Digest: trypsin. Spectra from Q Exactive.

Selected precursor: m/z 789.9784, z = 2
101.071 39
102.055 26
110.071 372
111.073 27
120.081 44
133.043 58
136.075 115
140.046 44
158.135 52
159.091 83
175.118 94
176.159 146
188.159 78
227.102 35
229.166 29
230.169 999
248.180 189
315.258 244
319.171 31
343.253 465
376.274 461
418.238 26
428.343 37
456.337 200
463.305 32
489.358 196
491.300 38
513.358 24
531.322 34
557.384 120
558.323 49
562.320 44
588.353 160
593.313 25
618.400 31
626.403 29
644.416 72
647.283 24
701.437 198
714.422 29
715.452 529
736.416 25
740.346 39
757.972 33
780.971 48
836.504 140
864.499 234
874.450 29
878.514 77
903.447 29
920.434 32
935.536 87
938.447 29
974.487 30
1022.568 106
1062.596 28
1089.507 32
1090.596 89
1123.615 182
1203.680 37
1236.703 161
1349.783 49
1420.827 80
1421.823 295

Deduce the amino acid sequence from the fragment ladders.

Since the precursor at m/z 789.9784 has charge 2+, its neutral mass is 1577.942 Da.

y ions read from the C-terminal end; the starting point is water plus a proton (19.018):
y1 376.274: +357.256 = K(+229.16)
y2 489.358: +113.084 = L/I
y3 618.400: +129.042 = E
y4 715.452: +97.052 = P
y5 878.514: +163.062 = Y
y6 935.536: +57.022 = G
y7 1022.568: +87.032 = S
y8 1123.615: +101.047 = T
y9 1236.703: +113.088 = L/I
Last y ion to MH+: 342.25 = L/I with the terminal +229.16

b ladder as read from the N-terminus, with a proton (1.007) as the base:
b1 343.253: +342.246 = L/I with the terminal +229.16
b2 456.337: +113.084 = L/I
b3 557.384: +101.047 = T
b4 644.416: +87.032 = S
b5 701.437: +57.021 = G
b6 864.499: +163.062 = Y
b8 1090.596: +226.097 = tentatively E + P, order unknown
b9 1203.680: +113.084 = L/I
Whole peptide (MH+, less water) minus the last b ion: 357.26 = K(+229.16)

The assignment is [TMT6plex]-IITSGYPEIK[TMT6plex], and calculation gives its mass as 1577.943 Da. These steps cannot tell L from I.

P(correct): 99%
Marked peaks: 230.17 whole tag; 715.45 y4; 343.25 b1; 376.27 y1; 315.26 a1; 864.50 b6; 456.34 b2; 701.44 b5; 489.36 y2; 1123.62 y8; 1236.70 y9; 836.50 a6; 557.38 b3; 136.08 immonium Y; 1022.57 y7; 1090.60 b8; 935.54 y6; 878.51 y5; 644.42 b4; 780.97 precursor-H2O^2; 428.34 a2; 1203.68 b9; 227.10 internal-PE; 618.40 y3; 626.40 b4-H2O; 1062.60 a8; 102.06 immonium E